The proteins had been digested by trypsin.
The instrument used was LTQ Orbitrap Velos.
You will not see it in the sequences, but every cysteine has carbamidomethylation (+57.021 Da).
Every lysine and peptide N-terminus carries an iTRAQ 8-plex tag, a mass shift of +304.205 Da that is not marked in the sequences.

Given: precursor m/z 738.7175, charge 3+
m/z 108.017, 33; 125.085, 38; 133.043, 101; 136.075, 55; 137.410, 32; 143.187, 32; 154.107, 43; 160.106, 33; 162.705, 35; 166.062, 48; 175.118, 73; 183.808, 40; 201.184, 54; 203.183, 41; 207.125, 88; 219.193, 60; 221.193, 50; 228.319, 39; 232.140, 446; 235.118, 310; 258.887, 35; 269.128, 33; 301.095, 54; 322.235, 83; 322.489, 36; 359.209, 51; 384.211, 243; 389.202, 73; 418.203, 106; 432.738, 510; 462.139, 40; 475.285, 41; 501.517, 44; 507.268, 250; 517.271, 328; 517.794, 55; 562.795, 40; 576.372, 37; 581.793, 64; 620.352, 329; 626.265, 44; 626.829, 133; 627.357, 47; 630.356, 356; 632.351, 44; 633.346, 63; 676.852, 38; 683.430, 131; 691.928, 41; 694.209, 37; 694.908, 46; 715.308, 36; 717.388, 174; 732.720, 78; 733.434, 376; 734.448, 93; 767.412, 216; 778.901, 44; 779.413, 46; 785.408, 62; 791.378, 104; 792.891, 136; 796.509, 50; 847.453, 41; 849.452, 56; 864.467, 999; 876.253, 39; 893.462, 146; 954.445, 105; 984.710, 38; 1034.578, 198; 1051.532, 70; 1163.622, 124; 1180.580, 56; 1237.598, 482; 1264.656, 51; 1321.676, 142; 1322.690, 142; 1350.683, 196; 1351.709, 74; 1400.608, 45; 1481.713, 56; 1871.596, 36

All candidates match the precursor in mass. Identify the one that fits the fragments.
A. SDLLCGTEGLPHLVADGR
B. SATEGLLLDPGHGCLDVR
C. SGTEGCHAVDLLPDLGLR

Which one? A, SDLLCGTEGLPHLVADGR. Matches among the b and y ions: 25 for A, 1 for B and 1 for C.

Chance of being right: 0.99
Fragment assignments:
mz,ion
175.12,y1
232.14,y2
418.20,y4
517.27,y5
630.36,y6
767.41,y7
384.21,y7^2
864.47,y8
432.74,y8^2
1034.58,y10
517.79,y10^2
1163.62,y11
1264.66,y12
1321.68,y13
1481.71,y14
507.27,b2
620.35,b3
733.43,b4
893.46,b5
1051.53,b7
1180.58,b8
1237.60,b9
1350.68,b10
792.89,b12^2
849.45,b13^2
1322.69,a10
732.72,p-18^3
207.13,PH-28 internal
235.12,PH internal
133.04,imm C(cam)